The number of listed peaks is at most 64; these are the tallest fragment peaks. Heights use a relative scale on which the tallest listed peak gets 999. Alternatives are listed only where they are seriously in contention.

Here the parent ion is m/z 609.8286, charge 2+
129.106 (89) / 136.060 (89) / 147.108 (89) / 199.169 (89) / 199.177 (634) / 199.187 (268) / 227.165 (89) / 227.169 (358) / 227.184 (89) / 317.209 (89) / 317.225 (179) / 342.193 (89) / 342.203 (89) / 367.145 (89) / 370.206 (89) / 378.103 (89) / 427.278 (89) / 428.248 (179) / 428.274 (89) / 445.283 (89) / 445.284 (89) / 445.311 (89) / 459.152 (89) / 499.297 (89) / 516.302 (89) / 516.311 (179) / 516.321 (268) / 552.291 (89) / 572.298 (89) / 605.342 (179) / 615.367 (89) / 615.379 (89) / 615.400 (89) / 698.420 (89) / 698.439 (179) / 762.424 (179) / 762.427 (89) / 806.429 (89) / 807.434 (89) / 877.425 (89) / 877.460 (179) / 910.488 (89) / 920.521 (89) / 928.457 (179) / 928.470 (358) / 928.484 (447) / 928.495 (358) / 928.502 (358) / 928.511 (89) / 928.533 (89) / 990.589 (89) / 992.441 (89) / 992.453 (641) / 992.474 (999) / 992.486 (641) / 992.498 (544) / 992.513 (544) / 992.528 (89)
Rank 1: LIDDM[Oxidation]VAQGLK (0.99)
Formula: C52H91N13O18S; Precursor mass error: +8.3 ppm; Bonds covered: 7 of 10; From protein: Isocitrate dehydrogenase [NADP] (CHLRE_04g214500v5, A0A2K3DTT8); Observed mass: 1217.643 Da
Fragment matches: 317.225 (y3), 445.283 (y4), 516.311 (y5), 615.379 (y6), 762.424 (y7), 877.460 (y8), 992.474 (y9), 342.203 (b3), 428.248 (y4-NH3), 499.297 (y5-NH3), 698.420 (y7-CH4SO), 928.484 (y9-CH4SO), 199.177 (a2)

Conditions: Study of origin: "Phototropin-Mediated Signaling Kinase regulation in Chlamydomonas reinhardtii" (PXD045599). The origin of the sample is Chlamydomonas reinhardtii. Proteolysis: trypsin. The instrument in this experiment was TripleTOF 5600.